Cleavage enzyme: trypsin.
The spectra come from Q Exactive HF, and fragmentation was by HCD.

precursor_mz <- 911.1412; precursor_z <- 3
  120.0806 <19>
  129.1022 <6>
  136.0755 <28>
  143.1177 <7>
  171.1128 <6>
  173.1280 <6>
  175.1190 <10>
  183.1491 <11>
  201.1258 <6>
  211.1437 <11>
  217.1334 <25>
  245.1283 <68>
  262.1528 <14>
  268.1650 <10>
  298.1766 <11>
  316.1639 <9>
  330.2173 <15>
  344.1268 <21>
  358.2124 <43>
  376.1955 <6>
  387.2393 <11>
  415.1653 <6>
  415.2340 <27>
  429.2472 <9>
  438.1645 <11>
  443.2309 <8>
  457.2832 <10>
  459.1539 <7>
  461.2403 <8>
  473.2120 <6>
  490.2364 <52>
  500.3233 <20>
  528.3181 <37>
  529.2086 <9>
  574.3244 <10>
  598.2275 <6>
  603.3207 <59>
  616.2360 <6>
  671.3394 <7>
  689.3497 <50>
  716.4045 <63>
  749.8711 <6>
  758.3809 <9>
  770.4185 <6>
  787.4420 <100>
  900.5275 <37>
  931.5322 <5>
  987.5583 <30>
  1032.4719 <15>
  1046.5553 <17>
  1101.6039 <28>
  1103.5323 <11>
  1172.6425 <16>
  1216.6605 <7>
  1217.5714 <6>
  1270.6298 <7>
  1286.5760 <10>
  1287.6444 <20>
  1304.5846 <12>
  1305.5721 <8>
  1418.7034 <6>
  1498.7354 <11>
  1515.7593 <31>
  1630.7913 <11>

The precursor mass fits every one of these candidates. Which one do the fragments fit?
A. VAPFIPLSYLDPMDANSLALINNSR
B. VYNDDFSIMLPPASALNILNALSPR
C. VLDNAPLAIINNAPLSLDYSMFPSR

A

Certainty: secure, 99%
Labelled peaks: 120.0806 = immonium F, 136.0755 = immonium Y, 143.1177 = a2, 171.1128 = b2, 175.1190 = y1, 183.1491 = internal IP-CO, 211.1437 = internal IP, 217.1334 = internal PF-CO, 245.1283 = internal PF, 262.1528 = y2, 268.1650 = b3, 298.1766 = internal PLS, 316.1639 = internal APF, 344.1268 = internal DPM, 358.2124 = internal PFI, 376.1955 = y3, 387.2393 = a4, 415.1653 = internal PMDA, 415.2340 = b4, 429.2472 = internal APFI, 459.1539 = internal DPMD, 461.2403 = internal PLSY, 473.2120 = y4-NH3, 490.2364 = y4, 500.3233 = a5, 528.3181 = b5, 529.2086 = internal PMDAN, 574.3244 = internal PLSYL, 603.3207 = y5, 616.2360 = internal PMDANS, 689.3497 = internal PLSYLD, 716.4045 = y6, 749.8711 = y14-NH3^2, 758.3809 = y14^2, 770.4185 = y7-NH3, 787.4420 = y7, 900.5275 = y8, 987.5583 = y9, 1101.6039 = y10, 1172.6425 = y11, 1216.6605 = b11, 1270.6298 = y12-NH3, 1418.7034 = y13, 1498.7354 = y14-NH3, 1515.7593 = y14